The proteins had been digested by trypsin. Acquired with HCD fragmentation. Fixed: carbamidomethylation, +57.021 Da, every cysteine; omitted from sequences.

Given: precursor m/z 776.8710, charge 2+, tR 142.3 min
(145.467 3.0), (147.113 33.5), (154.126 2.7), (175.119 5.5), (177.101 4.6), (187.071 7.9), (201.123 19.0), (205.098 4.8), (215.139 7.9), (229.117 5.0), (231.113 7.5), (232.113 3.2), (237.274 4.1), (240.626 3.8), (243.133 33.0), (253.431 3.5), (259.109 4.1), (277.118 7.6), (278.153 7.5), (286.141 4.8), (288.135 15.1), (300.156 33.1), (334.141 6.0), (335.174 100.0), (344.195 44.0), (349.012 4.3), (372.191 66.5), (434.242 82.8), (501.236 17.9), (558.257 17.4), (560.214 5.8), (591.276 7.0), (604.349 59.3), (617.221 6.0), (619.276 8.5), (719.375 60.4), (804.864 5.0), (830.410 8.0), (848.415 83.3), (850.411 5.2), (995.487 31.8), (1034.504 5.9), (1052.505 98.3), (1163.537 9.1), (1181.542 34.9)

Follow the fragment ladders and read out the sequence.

A neutral mass of 1551.727 Da follows from the precursor at m/z 776.8710 with charge 2+.

For the y series, read from the C-terminus and start from water plus a proton (19.018):
y1 147.113: +128.095 = K
y2 278.153: +131.040 = M
y3 335.174: +57.021 = G
y4 434.242: +99.068 = V
y6 604.349: +170.107 = perhaps A + V, or G + L/I (order unknown)
y7 719.375: +115.026 = D
y8 848.415: +129.040 = E
y9 995.487: +147.072 = F
y10 1052.505: +57.018 = G
y11 1181.542: +129.037 = E
From the final y ion to the full peptide (MH+): 371.19 = a gap that this step does not resolve

b series (read from the N-terminus; start 1.007, a proton):
b2 259.109: +258.102 = maybe E + E
b3 372.191: +113.082 = L/I
b4 501.236: +129.045 = E
b5 558.257: +57.021 = G

That gives [gap 258.102]LEGFED[gap 170.107]VGMK; these steps do not settle the rest. L stands for leucine or isoleucine, which have the same mass.

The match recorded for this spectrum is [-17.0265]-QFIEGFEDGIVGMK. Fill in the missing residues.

258.102 = [-17.0265]-QF (calculated 258.100)
170.107 = GI (calculated 170.106)
The whole peptide comes to 1551.728 Da, against 1551.727 measured.

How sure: secure
Fragment ions:
y3 335.174
y10 1052.505
y8 848.415
y4 434.242
b3 372.191
y7 719.375
y6 604.349
a3 344.195
y11 1181.542
y1 147.113
internal IEG 300.156
internal IE 243.133
y9 995.487
b4 501.236
b5 558.257
internal VGM 288.135
y11-H2O 1163.537
y8-H2O 830.410
internal IE-CO 215.139
internal EG 187.071
internal FE 277.118
y2 278.153
a2 231.113
y11++ 591.276
internal EGF 334.141
y10-H2O 1034.504
internal GF 205.098
internal DGI 286.141
internal GF-CO 177.101
b2 259.109